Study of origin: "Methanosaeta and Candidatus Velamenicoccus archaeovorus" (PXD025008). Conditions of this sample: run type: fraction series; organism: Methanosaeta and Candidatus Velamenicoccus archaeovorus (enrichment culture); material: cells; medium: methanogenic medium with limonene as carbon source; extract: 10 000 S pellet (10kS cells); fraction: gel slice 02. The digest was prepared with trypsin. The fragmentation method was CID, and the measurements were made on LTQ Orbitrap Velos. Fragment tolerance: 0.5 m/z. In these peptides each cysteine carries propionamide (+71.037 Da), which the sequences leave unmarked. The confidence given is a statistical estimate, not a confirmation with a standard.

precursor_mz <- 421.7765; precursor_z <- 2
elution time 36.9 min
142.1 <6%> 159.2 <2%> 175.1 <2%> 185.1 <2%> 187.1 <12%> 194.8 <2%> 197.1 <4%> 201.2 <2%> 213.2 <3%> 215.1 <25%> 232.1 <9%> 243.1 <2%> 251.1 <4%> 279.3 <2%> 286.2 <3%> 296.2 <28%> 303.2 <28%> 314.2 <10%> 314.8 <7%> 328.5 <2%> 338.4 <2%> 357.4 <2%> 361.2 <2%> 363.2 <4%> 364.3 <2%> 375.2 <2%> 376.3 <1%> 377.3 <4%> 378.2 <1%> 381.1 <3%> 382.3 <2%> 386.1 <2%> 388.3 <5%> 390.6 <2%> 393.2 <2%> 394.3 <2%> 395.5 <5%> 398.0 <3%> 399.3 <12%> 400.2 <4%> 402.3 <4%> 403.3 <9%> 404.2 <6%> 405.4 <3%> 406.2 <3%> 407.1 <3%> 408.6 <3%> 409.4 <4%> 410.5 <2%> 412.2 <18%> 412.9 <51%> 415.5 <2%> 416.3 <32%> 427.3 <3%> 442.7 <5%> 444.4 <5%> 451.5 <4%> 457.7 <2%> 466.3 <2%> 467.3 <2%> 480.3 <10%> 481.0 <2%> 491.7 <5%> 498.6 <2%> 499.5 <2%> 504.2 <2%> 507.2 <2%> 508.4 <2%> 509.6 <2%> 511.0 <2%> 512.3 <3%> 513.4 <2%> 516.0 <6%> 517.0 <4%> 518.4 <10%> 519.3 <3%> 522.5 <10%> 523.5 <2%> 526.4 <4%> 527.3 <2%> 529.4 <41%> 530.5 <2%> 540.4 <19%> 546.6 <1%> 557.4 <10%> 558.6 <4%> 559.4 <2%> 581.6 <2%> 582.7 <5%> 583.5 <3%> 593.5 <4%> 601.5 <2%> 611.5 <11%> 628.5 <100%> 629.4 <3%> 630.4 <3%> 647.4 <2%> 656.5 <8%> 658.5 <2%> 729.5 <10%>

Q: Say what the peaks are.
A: {"a2": 187.1, "b2-H2O": 197.1, "b2": 215.1, "y2": 232.1, "b3-H2O": 296.2, "y3": 303.2, "b3": 314.2, "y4-NH3 or a4": 399.3, "parent-H2O²⁺": 412.9, "y4": 416.3, "b4": 427.3, "b5-H2O": 522.5, "b5-H2O M+1": 523.5, "y5": 529.4, "y5 M+1": 530.5, "b5": 540.4, "b6-H2O": 593.5, "b6": 611.5, "y6": 628.5, "y6 M+1": 629.4, "y7": 729.5}

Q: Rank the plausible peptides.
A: ITVLLAGR - firm, 99%